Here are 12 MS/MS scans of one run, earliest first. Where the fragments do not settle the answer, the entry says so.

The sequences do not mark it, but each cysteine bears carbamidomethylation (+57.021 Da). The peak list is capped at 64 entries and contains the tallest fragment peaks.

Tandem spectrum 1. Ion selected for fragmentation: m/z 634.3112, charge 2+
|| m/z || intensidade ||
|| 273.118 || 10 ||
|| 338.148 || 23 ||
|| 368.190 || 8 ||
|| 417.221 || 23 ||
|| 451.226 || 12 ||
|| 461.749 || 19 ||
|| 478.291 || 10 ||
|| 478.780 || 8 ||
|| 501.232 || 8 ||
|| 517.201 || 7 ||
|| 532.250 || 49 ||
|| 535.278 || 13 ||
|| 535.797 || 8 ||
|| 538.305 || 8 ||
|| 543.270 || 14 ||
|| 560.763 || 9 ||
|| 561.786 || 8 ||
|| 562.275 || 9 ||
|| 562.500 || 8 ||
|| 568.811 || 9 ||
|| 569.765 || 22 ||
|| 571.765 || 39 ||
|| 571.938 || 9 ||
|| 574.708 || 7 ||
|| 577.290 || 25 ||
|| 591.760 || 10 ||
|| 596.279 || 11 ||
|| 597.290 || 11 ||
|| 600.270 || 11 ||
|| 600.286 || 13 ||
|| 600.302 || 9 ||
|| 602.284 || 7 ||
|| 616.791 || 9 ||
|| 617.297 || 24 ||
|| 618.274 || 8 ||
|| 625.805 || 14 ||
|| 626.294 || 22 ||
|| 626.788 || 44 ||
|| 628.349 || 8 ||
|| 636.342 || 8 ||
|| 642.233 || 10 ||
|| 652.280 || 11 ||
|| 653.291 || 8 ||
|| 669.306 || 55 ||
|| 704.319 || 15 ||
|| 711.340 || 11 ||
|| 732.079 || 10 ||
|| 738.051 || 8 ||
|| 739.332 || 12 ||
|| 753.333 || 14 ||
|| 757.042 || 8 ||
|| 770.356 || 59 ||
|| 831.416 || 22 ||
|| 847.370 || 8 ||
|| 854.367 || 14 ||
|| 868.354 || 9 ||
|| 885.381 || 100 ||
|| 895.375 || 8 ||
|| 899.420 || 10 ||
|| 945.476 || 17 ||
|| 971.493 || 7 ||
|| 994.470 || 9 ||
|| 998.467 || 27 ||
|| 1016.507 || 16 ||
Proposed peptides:
1. NHANTLAENQR, probable, 90%
Molecular formula: C50H82N20O19 | Matched intensity: 15% | Bond coverage: 6 of 10 | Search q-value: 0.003 | Order not fixed by the main ion series: T5-L6, A7-E8, N9-R11
Ions assigned:
mz,ion
577.290,y10++
617.297,y5
417.221,y3
831.416,y7
945.476,y8
1016.507,y9
625.805,precursor-NH3++
600.270,y5-NH3

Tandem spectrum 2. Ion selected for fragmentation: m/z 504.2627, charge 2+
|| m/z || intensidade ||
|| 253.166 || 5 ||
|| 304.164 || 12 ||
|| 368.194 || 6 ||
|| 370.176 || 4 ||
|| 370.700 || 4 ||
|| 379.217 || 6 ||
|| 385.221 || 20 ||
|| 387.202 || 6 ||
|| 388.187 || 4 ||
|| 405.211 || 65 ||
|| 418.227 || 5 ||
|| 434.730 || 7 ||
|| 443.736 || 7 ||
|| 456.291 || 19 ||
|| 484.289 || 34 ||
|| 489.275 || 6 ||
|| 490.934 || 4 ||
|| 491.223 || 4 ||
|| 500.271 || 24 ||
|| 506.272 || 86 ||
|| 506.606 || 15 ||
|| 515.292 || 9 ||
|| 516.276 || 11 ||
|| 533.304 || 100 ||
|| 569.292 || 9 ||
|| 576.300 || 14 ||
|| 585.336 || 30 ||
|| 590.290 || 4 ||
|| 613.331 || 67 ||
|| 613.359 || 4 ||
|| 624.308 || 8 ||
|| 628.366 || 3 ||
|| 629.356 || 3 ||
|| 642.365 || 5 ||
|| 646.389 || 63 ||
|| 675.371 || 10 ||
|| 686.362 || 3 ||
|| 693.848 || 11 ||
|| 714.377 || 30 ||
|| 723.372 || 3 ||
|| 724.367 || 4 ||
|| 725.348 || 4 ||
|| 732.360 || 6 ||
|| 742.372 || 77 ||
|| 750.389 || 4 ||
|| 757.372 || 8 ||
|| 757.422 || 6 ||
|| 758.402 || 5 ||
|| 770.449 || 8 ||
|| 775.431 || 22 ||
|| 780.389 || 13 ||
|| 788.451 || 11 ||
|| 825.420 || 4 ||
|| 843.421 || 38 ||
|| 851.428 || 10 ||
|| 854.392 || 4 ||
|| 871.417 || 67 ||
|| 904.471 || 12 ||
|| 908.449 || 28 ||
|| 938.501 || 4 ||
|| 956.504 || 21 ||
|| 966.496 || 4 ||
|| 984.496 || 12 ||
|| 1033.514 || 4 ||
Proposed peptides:
1. VGAGFSAVGDK, probable, 90%
Molecular formula: C44H70N12O15 | Matched intensity: 7% | Bond coverage: 7 of 10 | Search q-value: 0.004 | Order not fixed by the main ion series: V8-K11
Ions assigned:
mz,ion
908.449,y10
576.300,y6
780.389,y8
851.428,y9
489.275,y5
418.227,y4
590.290,b7
723.372,y7

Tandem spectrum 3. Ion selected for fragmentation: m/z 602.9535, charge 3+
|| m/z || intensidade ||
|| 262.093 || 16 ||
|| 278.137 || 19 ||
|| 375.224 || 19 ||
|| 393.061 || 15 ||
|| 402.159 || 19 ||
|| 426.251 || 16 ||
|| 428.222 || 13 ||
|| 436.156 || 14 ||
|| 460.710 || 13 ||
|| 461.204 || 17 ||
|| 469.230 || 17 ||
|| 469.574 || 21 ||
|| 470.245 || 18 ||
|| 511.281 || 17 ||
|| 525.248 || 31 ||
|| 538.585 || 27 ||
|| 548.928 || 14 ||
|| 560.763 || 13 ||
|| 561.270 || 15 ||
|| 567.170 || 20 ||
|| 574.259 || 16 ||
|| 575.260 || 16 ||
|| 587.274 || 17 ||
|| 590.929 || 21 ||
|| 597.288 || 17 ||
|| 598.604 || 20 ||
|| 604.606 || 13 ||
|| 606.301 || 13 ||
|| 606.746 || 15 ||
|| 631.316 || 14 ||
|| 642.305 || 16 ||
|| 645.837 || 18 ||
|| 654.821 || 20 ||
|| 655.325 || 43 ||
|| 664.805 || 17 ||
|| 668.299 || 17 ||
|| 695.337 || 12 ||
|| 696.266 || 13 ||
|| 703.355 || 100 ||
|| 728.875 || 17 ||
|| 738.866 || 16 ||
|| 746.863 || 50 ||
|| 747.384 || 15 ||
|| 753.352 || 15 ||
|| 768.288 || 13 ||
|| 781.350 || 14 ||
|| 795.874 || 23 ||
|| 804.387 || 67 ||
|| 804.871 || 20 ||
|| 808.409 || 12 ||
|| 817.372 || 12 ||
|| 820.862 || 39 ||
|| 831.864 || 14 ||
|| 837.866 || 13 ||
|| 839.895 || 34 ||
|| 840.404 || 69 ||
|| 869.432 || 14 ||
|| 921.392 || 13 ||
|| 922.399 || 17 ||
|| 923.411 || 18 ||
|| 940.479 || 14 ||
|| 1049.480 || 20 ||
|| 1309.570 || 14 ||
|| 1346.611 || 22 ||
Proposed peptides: not identified

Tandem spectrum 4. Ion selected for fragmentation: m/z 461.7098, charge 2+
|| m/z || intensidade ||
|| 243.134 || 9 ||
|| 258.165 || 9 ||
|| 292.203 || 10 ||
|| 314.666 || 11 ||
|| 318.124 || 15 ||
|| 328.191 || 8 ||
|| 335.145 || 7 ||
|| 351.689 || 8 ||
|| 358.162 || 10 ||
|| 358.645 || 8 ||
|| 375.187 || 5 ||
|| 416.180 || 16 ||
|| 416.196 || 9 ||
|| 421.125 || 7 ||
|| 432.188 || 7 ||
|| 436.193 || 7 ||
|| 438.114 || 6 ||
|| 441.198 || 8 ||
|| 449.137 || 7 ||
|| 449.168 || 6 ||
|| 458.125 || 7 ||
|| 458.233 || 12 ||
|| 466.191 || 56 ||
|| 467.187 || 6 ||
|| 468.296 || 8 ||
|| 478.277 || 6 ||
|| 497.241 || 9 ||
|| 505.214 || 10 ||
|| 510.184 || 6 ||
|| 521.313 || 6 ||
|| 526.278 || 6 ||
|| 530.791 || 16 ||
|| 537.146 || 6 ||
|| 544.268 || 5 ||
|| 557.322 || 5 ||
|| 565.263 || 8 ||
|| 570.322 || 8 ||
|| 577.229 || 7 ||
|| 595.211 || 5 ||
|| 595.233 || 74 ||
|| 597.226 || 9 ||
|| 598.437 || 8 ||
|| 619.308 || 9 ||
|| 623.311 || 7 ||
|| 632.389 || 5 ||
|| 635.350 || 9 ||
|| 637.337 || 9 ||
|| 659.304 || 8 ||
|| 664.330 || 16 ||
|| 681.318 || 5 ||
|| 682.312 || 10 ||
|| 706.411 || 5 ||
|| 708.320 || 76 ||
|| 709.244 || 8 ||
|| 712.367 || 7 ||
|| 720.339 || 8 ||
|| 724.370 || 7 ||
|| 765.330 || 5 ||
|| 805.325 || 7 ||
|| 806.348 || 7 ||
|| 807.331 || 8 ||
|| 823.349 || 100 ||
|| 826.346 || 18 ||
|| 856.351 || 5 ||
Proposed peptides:
1. VDLEMCR, probable, 90%
Molecular formula: C36H63N11O13S2 | Matched intensity: 48% | Bond coverage: 5 of 6 | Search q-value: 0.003 | Order not fixed by the main ion series: C6-R7
Ions assigned:
mz,ion
823.349,y6
708.320,y5
595.233,y4
466.191,y3
318.124,y2-NH3
358.162,int DLE
243.134,int LE
328.191,b3
421.125,int EMC
577.229,y4-H2O
805.325,y6-H2O
335.145,y2
449.168,y3-NH3

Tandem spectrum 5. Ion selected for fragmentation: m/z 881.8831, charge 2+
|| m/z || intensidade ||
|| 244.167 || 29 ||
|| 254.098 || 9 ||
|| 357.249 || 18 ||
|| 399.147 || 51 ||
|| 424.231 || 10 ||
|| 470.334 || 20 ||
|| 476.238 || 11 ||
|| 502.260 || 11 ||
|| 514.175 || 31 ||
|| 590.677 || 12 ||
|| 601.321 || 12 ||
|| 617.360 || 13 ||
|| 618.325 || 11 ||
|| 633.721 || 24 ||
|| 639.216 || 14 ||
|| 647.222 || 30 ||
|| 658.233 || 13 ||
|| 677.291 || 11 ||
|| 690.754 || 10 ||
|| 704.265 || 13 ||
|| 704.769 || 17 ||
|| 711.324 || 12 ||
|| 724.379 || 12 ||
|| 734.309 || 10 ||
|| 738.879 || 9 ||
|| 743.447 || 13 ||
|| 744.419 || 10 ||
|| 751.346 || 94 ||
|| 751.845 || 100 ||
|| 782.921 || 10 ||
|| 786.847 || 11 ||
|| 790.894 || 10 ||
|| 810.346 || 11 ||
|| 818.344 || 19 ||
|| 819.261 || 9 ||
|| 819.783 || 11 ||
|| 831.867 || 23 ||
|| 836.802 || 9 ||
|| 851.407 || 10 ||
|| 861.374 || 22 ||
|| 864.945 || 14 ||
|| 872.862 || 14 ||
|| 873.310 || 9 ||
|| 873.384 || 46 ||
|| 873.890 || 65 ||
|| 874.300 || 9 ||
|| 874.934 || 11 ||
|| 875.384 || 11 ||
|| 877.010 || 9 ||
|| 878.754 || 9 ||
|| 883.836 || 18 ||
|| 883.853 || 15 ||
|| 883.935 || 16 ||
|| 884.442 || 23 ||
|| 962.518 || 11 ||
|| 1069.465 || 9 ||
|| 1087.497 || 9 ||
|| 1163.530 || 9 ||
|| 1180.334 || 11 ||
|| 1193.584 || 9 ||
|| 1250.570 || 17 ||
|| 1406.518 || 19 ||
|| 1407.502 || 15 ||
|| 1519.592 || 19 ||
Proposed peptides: unassigned

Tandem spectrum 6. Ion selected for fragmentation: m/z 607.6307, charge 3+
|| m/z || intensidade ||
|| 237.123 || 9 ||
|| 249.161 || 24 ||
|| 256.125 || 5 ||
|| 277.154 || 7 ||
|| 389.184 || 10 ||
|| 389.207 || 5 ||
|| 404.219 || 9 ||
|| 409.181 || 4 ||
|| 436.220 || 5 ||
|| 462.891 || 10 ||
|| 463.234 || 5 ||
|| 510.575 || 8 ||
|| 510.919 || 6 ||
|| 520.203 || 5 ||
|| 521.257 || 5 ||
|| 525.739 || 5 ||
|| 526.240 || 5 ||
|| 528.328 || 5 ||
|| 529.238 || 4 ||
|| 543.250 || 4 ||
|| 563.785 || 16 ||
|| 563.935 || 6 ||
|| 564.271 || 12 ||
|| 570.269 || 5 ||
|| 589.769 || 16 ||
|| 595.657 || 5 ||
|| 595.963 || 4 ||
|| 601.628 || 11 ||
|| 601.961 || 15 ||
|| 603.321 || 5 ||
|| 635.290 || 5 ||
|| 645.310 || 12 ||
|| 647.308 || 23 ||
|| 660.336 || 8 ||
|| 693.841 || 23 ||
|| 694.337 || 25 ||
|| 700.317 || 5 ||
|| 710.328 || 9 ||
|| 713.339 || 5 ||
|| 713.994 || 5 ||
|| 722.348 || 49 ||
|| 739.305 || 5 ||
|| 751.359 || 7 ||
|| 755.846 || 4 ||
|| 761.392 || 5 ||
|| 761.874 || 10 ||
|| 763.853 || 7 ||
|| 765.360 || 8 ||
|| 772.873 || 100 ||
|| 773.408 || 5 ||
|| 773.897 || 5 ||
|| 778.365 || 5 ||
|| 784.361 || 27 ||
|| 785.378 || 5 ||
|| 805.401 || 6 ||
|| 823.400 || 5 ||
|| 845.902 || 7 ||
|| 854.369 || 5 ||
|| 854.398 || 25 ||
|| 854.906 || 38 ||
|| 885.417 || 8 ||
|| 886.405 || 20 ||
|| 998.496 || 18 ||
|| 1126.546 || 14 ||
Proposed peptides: no reliable match

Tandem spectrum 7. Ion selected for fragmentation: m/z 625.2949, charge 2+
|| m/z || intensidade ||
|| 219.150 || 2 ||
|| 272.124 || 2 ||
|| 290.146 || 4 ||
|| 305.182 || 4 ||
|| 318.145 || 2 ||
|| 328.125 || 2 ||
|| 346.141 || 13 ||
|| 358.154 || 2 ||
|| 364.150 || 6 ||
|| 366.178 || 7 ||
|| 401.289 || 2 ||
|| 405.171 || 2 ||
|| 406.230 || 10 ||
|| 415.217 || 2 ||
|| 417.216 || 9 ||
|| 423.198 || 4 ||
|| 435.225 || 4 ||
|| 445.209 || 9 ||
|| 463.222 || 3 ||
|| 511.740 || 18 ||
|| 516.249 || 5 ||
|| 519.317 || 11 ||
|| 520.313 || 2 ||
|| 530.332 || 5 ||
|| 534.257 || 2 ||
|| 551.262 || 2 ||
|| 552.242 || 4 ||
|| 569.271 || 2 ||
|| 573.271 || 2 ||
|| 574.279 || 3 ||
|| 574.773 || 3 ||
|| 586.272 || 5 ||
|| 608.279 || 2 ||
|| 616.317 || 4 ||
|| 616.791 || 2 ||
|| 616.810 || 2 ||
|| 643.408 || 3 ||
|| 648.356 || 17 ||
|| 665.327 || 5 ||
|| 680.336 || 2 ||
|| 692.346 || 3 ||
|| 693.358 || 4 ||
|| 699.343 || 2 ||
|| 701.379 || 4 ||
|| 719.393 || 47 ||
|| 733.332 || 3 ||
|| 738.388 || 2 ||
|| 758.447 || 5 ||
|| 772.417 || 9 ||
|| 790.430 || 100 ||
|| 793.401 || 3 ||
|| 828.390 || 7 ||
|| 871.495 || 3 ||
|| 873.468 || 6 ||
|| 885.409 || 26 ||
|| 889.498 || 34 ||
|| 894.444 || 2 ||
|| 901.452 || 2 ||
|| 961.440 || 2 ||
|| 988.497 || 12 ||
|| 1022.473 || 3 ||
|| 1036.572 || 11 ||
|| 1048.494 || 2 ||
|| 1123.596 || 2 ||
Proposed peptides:
1. TCDDDIELLR, probable, 90%
Molecular formula: C50H84N14O21S | Matched intensity: 7% | Bond coverage: 7 of 9 | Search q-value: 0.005 | Order not fixed by the main ion series: L8-R10
Ions assigned:
mz,ion
988.497,y8
873.468,y7
530.332,y4
758.447,y6
574.773,y9++
643.408,y5
401.289,y3

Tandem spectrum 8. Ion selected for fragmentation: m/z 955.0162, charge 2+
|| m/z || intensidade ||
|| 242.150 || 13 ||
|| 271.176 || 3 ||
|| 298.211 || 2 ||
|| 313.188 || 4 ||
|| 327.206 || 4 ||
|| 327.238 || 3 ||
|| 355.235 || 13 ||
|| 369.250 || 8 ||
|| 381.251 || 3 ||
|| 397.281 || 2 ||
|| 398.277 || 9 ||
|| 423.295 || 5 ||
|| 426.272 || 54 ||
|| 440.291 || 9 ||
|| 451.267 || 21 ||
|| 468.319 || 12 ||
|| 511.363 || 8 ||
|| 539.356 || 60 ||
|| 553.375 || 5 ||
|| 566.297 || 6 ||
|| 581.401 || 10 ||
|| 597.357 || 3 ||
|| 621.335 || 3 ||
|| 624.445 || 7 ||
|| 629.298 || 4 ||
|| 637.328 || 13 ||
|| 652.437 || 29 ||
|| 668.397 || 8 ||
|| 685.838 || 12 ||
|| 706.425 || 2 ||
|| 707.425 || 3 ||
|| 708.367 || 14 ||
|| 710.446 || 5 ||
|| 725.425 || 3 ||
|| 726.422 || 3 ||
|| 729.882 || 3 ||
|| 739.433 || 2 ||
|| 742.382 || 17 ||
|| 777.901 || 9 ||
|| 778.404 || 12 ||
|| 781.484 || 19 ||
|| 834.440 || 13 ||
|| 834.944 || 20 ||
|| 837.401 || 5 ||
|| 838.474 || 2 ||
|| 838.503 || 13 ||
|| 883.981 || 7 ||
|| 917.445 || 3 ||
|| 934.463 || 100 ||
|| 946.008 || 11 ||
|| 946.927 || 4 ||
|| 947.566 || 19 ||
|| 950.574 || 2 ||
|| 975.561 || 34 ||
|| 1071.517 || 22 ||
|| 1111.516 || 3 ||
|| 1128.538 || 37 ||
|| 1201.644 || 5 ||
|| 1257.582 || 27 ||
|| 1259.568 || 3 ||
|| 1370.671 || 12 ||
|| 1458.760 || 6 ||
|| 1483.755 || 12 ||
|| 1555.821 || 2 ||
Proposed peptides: unassigned

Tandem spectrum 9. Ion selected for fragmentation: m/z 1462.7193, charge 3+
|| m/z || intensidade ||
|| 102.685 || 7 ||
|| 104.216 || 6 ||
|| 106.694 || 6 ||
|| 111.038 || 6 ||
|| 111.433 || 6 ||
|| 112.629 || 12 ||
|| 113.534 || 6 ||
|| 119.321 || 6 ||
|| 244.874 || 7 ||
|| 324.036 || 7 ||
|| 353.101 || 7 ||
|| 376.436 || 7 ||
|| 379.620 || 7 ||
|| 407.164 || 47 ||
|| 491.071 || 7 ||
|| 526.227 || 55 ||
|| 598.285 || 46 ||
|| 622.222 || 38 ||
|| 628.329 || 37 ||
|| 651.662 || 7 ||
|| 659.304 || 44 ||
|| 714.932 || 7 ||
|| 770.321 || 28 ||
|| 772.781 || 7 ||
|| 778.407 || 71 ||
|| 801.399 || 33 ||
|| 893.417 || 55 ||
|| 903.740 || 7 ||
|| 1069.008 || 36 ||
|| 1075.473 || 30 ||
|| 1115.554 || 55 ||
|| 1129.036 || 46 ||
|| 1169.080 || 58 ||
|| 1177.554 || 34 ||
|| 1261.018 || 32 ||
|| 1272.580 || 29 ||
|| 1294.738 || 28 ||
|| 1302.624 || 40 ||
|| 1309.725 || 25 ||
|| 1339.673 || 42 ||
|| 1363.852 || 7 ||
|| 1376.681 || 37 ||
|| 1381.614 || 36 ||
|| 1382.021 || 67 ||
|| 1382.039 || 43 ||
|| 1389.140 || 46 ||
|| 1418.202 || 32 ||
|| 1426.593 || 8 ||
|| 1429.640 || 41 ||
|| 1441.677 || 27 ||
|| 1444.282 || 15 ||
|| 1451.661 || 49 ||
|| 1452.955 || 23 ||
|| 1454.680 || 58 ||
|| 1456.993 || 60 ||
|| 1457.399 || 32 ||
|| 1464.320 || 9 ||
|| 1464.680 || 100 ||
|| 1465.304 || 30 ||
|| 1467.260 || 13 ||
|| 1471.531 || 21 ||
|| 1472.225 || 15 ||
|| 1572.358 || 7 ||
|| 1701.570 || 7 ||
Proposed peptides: unknown

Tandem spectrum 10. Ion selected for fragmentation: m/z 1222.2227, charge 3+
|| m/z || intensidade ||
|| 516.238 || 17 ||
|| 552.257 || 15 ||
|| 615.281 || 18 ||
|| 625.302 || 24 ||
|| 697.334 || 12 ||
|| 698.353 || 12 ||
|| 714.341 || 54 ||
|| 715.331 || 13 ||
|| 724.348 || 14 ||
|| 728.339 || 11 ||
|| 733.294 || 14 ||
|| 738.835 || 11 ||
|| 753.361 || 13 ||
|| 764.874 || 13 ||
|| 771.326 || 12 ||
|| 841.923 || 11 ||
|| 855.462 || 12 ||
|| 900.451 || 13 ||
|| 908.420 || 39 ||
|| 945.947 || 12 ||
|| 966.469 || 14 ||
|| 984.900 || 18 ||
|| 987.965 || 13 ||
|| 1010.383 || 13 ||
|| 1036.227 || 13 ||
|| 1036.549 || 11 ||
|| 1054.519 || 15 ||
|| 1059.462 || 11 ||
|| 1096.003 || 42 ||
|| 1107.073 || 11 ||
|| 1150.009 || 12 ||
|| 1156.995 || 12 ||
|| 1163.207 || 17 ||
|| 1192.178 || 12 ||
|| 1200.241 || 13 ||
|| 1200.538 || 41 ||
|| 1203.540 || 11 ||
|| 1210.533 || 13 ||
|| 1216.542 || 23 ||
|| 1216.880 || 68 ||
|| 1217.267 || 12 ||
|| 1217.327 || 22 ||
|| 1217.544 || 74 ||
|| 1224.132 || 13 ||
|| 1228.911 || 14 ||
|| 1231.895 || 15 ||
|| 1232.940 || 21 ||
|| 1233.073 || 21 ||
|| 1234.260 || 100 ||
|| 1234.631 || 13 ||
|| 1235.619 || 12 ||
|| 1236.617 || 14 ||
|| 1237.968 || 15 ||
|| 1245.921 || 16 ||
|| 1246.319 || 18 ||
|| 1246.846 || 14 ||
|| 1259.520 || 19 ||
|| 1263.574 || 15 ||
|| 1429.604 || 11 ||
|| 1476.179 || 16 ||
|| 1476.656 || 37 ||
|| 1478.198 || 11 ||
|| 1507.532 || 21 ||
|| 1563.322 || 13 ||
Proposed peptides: none found

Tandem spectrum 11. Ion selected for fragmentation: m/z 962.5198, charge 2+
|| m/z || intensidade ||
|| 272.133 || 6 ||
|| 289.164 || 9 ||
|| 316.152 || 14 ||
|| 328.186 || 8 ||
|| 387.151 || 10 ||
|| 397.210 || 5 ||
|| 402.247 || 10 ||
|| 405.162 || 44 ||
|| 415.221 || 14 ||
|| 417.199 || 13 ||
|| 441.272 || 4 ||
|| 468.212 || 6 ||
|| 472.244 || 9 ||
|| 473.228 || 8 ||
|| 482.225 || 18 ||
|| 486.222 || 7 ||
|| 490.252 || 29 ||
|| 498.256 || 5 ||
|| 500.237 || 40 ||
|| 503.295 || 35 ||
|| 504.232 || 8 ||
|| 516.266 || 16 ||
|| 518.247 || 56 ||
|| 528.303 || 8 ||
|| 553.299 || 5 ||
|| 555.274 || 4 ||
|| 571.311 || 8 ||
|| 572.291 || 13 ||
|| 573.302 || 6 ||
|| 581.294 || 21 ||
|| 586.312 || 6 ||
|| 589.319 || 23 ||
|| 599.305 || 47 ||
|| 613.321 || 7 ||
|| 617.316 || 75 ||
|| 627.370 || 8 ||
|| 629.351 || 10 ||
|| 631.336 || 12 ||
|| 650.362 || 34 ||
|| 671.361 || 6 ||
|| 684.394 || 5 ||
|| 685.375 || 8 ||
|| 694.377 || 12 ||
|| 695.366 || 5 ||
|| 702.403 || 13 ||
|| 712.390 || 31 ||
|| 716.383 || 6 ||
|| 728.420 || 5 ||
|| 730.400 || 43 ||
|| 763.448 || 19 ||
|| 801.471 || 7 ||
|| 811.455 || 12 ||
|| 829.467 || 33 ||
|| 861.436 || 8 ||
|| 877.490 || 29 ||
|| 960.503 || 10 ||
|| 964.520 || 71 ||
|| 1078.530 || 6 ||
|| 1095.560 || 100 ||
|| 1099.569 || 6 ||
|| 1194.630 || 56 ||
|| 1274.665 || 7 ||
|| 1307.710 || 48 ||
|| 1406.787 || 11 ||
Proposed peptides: unknown

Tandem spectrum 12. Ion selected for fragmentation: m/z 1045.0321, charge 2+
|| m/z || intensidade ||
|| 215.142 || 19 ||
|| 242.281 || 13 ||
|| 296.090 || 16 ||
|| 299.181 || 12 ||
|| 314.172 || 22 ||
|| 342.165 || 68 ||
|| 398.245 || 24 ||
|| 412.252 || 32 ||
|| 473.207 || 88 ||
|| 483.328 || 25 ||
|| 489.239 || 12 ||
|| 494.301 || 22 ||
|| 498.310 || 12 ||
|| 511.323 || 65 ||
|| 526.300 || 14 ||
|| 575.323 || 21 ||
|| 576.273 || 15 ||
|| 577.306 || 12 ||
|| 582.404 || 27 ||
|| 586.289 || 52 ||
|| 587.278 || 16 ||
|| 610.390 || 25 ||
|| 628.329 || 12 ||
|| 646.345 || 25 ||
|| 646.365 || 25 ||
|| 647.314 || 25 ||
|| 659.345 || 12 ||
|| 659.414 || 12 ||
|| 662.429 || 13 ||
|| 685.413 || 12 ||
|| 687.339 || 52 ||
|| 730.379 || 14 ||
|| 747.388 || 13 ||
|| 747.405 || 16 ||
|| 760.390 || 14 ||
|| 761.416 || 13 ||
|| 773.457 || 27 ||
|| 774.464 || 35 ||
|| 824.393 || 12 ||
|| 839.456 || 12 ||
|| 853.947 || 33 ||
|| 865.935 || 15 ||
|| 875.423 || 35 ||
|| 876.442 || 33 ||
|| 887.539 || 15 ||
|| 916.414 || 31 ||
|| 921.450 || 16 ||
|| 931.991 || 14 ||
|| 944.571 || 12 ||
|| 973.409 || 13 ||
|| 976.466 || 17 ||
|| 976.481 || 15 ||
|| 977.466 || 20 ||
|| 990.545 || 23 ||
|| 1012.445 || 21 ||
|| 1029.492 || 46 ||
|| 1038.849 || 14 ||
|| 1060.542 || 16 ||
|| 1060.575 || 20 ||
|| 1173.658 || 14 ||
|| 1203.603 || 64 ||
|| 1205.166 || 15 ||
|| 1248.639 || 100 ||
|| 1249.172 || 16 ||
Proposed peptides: no peptide assigned

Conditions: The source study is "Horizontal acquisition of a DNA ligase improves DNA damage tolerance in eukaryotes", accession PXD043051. Sample: Adineta vaga. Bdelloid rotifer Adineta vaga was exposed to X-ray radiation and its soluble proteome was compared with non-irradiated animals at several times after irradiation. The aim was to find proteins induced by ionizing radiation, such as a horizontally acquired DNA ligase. Proteins were digested with trypsin. The mass spectrometer used for acquisition was timsTOF Pro.